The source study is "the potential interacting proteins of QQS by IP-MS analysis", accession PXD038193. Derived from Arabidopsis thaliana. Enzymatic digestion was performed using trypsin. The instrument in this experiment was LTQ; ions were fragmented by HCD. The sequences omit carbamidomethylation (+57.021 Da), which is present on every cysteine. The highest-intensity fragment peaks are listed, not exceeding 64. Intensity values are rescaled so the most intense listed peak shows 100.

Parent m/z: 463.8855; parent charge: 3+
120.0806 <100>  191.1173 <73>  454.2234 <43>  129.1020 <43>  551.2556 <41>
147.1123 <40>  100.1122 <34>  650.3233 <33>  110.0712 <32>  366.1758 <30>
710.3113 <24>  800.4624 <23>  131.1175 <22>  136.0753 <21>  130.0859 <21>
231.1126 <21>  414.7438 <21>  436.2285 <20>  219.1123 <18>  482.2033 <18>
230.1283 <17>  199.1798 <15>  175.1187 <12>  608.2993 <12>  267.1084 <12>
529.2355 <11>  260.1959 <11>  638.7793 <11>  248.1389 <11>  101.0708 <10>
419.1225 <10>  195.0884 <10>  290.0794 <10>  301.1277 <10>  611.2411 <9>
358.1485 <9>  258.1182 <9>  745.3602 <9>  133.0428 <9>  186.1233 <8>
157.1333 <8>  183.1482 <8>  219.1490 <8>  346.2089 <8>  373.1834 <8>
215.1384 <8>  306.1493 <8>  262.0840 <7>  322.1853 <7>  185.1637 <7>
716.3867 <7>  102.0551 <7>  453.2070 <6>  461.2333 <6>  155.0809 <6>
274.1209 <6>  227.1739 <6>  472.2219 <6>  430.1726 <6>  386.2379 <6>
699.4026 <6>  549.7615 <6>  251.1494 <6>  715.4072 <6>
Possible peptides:
1. LCEELHFDAQK - confident, 99%
Molecular formula: C60H92N16O20S | Precursor error: -3.4 ppm | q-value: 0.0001 | Observed mass: 1388.635 Da | Order not shown by the fragments: E3-L5, A9-Q10
Fragment matches:
Q immonium 101.0708
E immonium 102.0551
H immonium 110.0712
F immonium 120.0806
y(1)-H2O 129.1020
y(1)-NH3 130.0859
C(cam) immonium 133.0428
y(1) 147.1123
b(2) 274.1209
y(3) 346.2089
y(6)(2+) 373.1834
internal-CEE 419.1225
y(4) 461.2333
y(9)-H2O(2+) 549.7615
y(5) 608.2993
y(10)(2+) 638.7793
y(6) 745.3602